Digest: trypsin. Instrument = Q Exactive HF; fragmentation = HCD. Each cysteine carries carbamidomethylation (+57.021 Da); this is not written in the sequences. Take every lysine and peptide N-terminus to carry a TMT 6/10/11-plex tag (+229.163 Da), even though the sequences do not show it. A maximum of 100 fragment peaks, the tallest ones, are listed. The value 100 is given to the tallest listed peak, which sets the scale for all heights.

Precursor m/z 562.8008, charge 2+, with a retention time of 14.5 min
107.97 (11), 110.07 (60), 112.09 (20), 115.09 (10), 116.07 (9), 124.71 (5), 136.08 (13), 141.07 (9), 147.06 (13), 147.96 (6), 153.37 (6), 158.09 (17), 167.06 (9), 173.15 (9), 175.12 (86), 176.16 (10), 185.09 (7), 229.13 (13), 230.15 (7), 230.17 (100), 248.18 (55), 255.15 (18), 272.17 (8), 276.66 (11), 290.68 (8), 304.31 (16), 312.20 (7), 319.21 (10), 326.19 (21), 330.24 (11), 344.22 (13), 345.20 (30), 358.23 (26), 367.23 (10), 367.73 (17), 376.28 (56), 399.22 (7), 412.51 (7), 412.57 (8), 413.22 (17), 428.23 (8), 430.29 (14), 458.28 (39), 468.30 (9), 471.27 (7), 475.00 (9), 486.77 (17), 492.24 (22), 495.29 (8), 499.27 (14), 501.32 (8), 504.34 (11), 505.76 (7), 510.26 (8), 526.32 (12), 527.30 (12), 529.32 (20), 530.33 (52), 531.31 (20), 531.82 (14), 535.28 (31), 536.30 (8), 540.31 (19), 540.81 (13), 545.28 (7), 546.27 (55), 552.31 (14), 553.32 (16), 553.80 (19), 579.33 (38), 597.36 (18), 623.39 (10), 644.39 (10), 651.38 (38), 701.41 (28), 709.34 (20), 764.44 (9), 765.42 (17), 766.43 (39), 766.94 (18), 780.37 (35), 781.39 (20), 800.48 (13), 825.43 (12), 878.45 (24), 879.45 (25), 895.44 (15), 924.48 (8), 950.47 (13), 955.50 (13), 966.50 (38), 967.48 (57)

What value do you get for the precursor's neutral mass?
1123.587 Da, where the mass equals 2 times (m/z − 1.00728).

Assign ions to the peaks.
112.09 immonium R-NH3 | 136.08 immonium Y | 158.09 y1-NH3 | 175.12 y1 | 229.13 y2-NH3 | 230.17 whole tag | 344.22 b1 | 546.27 b3 | 553.80 prec-H2O++ | 579.33 y5 | 709.34 b4 | 780.37 b5 | 781.39 y7 | 879.45 b6 | 950.47 b7

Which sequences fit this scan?
NSDYAVAR, probability 0.98

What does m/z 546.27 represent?
m/z 546.27 is assigned as b3, that is, the first 3 residues (NSD), charge 1+.

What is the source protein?
Phospholipid-transporting ATPase (Atp11b, A0A8I6ATU1), residues 864 to 871; number of other genes with the same peptide: 1.

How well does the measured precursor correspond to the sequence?
Calculated m/z 562.7985 implies an error of +4.1 ppm.

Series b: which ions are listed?
b1, b3, b4, b5, b6 and b7.